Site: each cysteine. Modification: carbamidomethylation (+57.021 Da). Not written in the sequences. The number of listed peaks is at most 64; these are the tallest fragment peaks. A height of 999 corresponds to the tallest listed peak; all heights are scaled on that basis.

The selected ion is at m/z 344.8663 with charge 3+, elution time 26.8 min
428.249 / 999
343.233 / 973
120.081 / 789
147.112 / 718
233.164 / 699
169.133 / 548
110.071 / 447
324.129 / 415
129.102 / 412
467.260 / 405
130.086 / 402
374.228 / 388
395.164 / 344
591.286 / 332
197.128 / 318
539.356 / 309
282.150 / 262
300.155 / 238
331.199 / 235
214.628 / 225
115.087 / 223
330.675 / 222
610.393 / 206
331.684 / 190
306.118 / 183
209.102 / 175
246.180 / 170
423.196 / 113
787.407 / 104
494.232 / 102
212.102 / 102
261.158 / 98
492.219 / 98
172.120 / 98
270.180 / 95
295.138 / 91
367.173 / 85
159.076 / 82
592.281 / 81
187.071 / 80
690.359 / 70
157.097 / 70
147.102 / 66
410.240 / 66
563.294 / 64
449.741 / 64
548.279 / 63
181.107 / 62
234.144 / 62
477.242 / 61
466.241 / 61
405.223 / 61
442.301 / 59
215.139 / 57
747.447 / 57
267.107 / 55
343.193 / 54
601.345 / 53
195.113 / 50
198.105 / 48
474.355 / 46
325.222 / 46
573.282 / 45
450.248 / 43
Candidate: VGEHAPVPVK, 99%
PTMs: none
Chemical formula: C47H77N13O13
Monoisotopic mass: 1031.5764 Da
Precursor mass error: +0.7 ppm
Cleavages seen: 9 of 9
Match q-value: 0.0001
Protein: Dihydrolipoyl dehydrogenase (AXG93_369s1030, A0A176VSI1)
Observed mass: 1031.577 Da
Order not shown by the fragments: none
Ions assigned:
428.249 / 999 <?>
343.233 / 973 <y3>
120.081 / 789 <?>
147.112 / 718 <y1>
233.164 / 699 <?>
169.133 / 548 <internal PV-CO>
110.071 / 447 <H immonium>
324.129 / 415 <internal GEH>
129.102 / 412 <a2>
467.260 / 405 <y9++>
130.086 / 402 <y1-NH3>
374.228 / 388 <y7++>
395.164 / 344 <internal GEHA>
591.286 / 332 <b6>
197.128 / 318 <internal PV>
539.356 / 309 <y5>
282.150 / 262 <?>
300.155 / 238 <?>
331.199 / 235 <?>
214.628 / 225 <?>
115.087 / 223 <?>
330.675 / 222 <?>
610.393 / 206 <y6>
331.684 / 190 <?>
306.118 / 183 <internal GEH-H2O>
209.102 / 175 <internal HA>
246.180 / 170 <y2>
423.196 / 113 <b4>
787.407 / 104 <b8>
494.232 / 102 <b5>
212.102 / 102 <b4++>
261.158 / 98 <?>
492.219 / 98 <?>
172.120 / 98 <y3++>
270.180 / 95 <y5++>
295.138 / 91 <?>
367.173 / 85 <?>
159.076 / 82 <internal GE-CO>
592.281 / 81 <?>
187.071 / 80 <internal GE>
690.359 / 70 <b7>
157.097 / 70 <b2>
147.102 / 66 <?>
410.240 / 66 <?>
563.294 / 64 <a6>
449.741 / 64 <?>
548.279 / 63 <?>
181.107 / 62 <internal HA-CO>
234.144 / 62 <?>
477.242 / 61 <?>
466.241 / 61 <a5>
405.223 / 61 <internal HAPV>
442.301 / 59 <y4>
215.139 / 57 <?>
747.447 / 57 <y7>
267.107 / 55 <internal EH>
343.193 / 54 <?>
601.345 / 53 <?>
195.113 / 50 <?>
198.105 / 48 <?>
474.355 / 46 <?>
325.222 / 46 <y3-H2O>
573.282 / 45 <b6-H2O>
450.248 / 43 <?>

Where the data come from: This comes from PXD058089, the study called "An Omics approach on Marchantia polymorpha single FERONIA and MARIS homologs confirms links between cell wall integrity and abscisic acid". Organism(s): Marchantia polymorpha. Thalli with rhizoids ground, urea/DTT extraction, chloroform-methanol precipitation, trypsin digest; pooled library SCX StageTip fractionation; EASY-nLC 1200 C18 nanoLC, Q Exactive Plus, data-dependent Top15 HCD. Sample details: run type: fraction series; material: thallus with rhizoids; pooled conditions: Tak-1, Tak-2, Mpfer-1, Mpmri-1; extract: strong cation exchange fractionation; fraction: SCX fraction 7. Protease for the digest: trypsin. Precursors were fragmented using HCD; instrument: Q Exactive Plus.